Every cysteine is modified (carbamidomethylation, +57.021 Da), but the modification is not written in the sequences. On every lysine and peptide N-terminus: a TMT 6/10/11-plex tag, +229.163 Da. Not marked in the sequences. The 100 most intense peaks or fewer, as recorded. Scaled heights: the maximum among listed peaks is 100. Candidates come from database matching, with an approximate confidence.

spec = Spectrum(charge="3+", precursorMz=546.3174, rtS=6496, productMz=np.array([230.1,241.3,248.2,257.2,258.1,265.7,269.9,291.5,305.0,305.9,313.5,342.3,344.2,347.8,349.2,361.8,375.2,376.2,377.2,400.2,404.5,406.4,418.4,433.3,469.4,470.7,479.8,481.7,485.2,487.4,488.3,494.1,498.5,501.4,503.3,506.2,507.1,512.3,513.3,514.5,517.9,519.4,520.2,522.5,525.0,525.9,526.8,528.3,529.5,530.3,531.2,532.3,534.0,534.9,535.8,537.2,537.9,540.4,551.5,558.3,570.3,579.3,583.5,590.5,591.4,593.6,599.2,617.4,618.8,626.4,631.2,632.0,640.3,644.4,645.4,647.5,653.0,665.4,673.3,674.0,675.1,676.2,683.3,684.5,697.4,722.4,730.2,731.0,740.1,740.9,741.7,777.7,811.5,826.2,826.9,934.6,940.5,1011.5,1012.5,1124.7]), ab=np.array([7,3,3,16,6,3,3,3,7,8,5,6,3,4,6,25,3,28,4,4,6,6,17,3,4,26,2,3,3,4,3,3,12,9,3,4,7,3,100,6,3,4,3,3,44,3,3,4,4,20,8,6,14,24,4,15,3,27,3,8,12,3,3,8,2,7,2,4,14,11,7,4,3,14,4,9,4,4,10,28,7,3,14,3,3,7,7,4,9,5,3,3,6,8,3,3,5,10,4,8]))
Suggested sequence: NPEIQEALHK
Confidence: 0.99
Other contenders: none in contention
Molecular formula: C67[13C]8H123N17[15N]2O21; Precursor mass error: -2.8 ppm; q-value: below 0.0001; Observed mass: 1635.930 Da
What each peak is: y(2)^2 = 257.2, b(1) = 344.2, y(1) = 376.2, y(1) M+1 = 377.2, b(6)^2 = 470.7, y(2) = 513.3, parent-18^3 = 540.4, b(3) = 570.3, y(3) = 626.4, y(9)^2 = 647.5, b(4)-18 = 665.4, b(4) = 683.3, b(4) M+1 = 684.5, y(4) = 697.4, b(5) = 811.5, b(6) = 940.5, b(7) = 1011.5, b(7) M+1 = 1012.5, b(8) = 1124.7

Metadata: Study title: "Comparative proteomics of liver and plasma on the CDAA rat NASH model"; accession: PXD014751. Taxon: Rattus norvegicus. Recorded for this sample: strain: Han Wistar (RjHan:WI); time: 12 weeks on diet; diet: CDAA and CSAA animals mixed in one TMT plex. Digestion of the proteins employed trypsin. Instrument and fragmentation method: Orbitrap Fusion Lumos, CID. Fragment masses are of low resolution, good to about 0.5 m/z.